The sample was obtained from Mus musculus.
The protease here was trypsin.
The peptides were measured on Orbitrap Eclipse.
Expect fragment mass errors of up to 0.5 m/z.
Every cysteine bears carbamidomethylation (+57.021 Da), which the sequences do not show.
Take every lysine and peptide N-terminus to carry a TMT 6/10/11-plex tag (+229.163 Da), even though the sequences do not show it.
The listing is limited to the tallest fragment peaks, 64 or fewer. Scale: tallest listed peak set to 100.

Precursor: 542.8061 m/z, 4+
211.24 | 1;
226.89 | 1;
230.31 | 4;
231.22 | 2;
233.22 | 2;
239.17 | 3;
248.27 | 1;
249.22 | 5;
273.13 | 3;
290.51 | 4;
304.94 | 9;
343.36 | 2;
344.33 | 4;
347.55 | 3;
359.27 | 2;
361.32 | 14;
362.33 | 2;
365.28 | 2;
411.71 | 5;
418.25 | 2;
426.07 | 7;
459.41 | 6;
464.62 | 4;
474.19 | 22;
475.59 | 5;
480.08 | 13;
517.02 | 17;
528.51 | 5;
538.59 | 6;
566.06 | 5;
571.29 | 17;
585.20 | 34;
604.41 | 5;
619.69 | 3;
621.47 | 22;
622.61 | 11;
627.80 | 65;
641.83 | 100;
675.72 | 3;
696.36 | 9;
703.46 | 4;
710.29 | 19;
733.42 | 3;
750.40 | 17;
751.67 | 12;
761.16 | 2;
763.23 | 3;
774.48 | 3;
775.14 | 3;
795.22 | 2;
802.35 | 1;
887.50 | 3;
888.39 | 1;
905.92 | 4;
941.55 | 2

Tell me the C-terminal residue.
R = arginine.

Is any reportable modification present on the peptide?
No, nothing to report.

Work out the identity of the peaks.
y3	361.32
y4	474.19
y5	621.47
y6	750.40
y7	887.50
b5	703.46
b7^2	480.08
b8^2	528.51
b10^2	641.83
b11^2	710.29
y3-NH3	344.33
b9^2 or y15^3	585.20
y3 isotope	362.33
y5 isotope	622.61
y7 isotope	888.39

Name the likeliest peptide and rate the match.
EGSTVVRPLLHEFLADR - 0.99